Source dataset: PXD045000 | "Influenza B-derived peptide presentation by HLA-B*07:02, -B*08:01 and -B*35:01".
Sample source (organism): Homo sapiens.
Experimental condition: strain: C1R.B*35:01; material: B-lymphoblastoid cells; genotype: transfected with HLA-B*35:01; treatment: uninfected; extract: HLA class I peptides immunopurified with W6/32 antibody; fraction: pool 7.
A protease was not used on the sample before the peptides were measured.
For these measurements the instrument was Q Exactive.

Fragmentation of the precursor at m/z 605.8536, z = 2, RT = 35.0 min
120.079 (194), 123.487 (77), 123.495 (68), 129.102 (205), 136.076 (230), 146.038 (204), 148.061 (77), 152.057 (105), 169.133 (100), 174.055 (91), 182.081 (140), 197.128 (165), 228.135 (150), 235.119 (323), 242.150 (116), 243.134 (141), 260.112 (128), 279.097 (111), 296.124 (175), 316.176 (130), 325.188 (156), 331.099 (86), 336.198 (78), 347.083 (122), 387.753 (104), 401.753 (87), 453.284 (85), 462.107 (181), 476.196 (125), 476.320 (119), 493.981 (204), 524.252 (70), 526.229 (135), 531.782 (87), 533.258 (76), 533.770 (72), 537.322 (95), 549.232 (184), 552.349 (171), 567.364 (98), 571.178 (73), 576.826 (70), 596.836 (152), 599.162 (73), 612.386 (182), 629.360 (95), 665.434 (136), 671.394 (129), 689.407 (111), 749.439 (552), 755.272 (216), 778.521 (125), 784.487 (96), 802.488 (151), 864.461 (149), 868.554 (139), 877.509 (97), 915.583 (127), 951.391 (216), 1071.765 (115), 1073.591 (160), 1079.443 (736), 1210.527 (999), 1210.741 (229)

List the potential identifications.
HPVQKVILNY [99%]

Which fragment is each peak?
b2: 235.12
Imm-Y: 136.08
y2: 296.12
int. PVQKV: 552.35
int. PVQ: 325.19
precursor-H2O(2+): 596.84
b7: 802.49
y1: 182.08
int. PVQKVI: 665.43
b3-H2O: 316.18
b6-H2O: 671.39
b8: 915.58
y2-NH3: 279.10
b6: 689.41
y7: 877.51
b7-H2O: 784.49
y9(2+): 537.32
b7(2+): 401.75
int. PVQK: 453.28
b6-H2O(2+): 336.20

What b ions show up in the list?
b2, b6, b7 and b8.